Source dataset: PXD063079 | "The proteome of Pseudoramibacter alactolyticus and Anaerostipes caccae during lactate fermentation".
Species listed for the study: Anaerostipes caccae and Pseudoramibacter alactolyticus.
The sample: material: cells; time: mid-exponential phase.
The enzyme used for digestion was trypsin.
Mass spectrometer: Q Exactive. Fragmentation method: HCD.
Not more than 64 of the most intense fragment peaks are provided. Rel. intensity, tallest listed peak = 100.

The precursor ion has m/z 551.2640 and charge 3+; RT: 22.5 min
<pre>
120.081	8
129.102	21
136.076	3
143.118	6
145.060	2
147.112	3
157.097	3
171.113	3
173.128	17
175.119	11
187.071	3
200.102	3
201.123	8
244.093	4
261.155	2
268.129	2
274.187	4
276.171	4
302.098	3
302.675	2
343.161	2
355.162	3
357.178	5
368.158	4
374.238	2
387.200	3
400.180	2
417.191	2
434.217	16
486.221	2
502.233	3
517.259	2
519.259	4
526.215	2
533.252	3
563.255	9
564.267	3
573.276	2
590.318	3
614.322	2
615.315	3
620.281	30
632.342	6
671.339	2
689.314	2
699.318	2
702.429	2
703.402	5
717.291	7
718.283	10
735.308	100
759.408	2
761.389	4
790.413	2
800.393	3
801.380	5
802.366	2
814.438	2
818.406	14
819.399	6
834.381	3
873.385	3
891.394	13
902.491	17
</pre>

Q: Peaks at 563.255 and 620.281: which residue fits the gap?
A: Taking the difference yields 57.026, in agreement with glycine (G), residue mass 57.021.

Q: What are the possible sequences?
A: FKENLEGVN(+0.98)GEC(+57.02)VR
Match confidence: 0.98

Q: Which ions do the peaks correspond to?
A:
735.31 y6+
620.28 y5+
129.10 GV-CO internal
434.22 y3+
818.41 b7+
891.39 y8+
175.12 y1+
718.28 y6-NH3+
563.26 y4+
120.08 immonium F
717.29 y6-H2O+
632.34 b5+
801.38 b7-NH3+
357.18 ENL internal
519.26 b4+
274.19 y2+
368.16 y6++
276.17 b2+
761.39 b6+
244.09 EN internal
873.39 y8-H2O+
187.07 EG internal
800.39 b7-H2O+
157.10 GV internal
615.32 b5-NH3+
834.38 y7+
302.10 N(+0.98)GE internal
387.20 b3-H2O+
502.23 b4-NH3+
790.41 a7+
486.22 ENLE internal
614.32 b5-H2O+
417.19 y3-NH3+

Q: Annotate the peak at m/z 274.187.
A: m/z 274.187 is assigned as y2+, that is, the last 2 residues (VR), charge 1+.

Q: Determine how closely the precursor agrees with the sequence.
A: Theoretical m/z = 551.2630, thus error = +1.8 ppm.